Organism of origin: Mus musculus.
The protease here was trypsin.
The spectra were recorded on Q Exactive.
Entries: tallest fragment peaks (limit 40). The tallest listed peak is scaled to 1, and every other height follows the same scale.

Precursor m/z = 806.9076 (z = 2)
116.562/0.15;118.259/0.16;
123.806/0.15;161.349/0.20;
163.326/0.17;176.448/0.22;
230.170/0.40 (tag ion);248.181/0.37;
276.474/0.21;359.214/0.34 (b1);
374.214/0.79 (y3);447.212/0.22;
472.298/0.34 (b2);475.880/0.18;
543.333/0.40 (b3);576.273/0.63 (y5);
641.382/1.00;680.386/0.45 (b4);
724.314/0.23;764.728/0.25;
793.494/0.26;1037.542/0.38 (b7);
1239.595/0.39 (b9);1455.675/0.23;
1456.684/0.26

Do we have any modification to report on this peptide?
Yes. To report: a TMT 6/10/11-plex tag on the N-terminus.

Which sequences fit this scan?
1. [TMT6plex]-ELAHLEDSDQAR, probability 0.99